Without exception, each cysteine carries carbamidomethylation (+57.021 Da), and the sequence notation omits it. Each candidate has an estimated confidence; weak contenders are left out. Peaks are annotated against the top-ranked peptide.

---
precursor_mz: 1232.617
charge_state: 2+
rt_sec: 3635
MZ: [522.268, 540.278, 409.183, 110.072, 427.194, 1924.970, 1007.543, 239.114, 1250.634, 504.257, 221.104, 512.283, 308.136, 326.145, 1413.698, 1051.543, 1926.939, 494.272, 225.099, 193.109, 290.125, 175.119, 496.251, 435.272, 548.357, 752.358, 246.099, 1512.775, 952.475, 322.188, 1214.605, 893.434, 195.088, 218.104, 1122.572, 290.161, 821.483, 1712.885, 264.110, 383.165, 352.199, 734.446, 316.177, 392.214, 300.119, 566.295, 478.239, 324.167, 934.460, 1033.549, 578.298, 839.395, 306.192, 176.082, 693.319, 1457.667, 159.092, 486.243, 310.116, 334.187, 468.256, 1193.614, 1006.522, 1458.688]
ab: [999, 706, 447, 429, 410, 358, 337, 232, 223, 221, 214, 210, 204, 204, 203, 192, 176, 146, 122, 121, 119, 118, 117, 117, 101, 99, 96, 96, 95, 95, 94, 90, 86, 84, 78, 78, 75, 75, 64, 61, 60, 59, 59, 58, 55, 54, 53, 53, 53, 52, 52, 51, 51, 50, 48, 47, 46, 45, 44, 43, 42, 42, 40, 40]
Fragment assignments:
175.119: y(1) +R
322.188: y(2) +F
435.272: y(3) +L
548.357: y(4) +L
1007.543: y(7) +WSW
1122.572: y(8) +D
1193.614: y(9) +A
1250.634: y(10) +G
1413.698: y(11) +Y
1512.775: y(12) +V
1712.885: y(14) +SL
1924.970: y(16) +PD
326.145: b(3) +TSH
427.194: b(4) +T
540.278: b(5) +L
752.358: b(7) +PD
839.395: b(8) +S
952.475: b(9) +L
1051.543: b(10) +V
1214.605: b(11) +Y
308.136: b(3)-18
409.183: b(4)-18
522.268: b(5)-18
934.460: b(9)-18
512.283: a(5)
221.104: int. HT-18
225.099: int. SH
239.114: int. HT
300.119: int. PDS
334.187: int. HTL-18
352.199: int. HTL
110.072: imm H
159.092: imm W
Peptide: TSHTLPDSLVYGADWSWLLFR
Certainty: confident, 99%
PTMs: none | Explained intensity: 74% | Cleavages seen: 15 of 20

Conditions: The origin of the sample is Homo sapiens. Peptide fragmentation: HCD.